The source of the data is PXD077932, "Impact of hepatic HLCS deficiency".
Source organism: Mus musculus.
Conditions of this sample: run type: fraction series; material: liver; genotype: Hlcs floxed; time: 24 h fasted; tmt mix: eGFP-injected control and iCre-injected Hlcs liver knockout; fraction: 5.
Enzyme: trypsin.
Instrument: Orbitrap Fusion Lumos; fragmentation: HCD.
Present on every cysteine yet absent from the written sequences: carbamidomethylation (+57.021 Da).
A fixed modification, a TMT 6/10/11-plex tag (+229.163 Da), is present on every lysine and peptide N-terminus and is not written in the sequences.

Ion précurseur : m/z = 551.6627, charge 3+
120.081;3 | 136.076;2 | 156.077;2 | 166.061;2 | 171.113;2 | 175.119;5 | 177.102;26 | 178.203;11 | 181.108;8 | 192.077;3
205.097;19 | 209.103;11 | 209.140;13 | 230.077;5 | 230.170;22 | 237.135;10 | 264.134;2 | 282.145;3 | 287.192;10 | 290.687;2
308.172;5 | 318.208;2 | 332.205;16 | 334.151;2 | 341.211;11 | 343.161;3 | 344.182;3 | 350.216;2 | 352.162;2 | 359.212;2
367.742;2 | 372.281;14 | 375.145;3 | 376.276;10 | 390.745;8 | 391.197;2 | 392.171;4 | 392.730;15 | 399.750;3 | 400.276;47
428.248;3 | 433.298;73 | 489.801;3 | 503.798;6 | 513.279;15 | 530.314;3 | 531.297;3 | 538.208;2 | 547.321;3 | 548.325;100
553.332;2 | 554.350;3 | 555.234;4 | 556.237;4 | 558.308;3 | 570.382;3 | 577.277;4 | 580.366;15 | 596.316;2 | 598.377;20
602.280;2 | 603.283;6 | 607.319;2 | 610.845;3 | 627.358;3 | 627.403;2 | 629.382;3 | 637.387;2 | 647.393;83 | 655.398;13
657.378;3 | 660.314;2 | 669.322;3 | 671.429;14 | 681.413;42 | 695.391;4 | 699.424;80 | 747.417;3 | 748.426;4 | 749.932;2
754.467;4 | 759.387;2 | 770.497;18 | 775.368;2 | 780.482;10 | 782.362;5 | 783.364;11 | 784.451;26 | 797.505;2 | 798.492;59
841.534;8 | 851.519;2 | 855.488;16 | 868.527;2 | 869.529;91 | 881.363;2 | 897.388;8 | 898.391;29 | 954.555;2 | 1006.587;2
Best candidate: GLPTTVAHVDGK (high)
Modifications: only the fixed ones
Calculated monoisotopic mass: 1651.9663 Da
Precursor error: -0.0 ppm
Cleavages seen: 10 of 11
Protein match: Glutathione S-transferase kappa 1 (Gstk1, Q9DCM2)
Position in protein: 182-193
Measured neutral mass: 1651.966 Da
Residues the ladder does not order: P3-T4
Peak labels: y1 = 376.276; y2 = 433.298; y3 = 548.325; y4 = 647.393; y5 = 784.451; y5^2 = 392.730; y6 = 855.488; y6^2 = 428.248; y7 = 954.555; y10^2 = 627.358; b1 = 287.192; b2 = 400.276; b4 = 598.377; b5 = 699.424; b6 = 798.492; b7 = 869.529; b8 = 1006.587; b8^2 = 503.798; b9^2 = 553.332; b10^2 = 610.845; y3-18 = 530.314; y3-17 = 531.297; y4-18 = 629.382; b4-18 = 580.366; b5-18 = 681.413; b6-18 = 780.482; b7-18 = 851.519; a2 = 372.281; a4 = 570.382; a5 = 671.429; a6 = 770.497; a7 = 841.534; internal-VA = 171.113; internal-AH-28 = 181.108; internal-AH = 209.103; internal-HV-28 = 209.140; internal-HV = 237.135; internal-VAH = 308.172; internal-HVD = 352.162; internal-PTTVAH = 607.319; intact tag = 230.170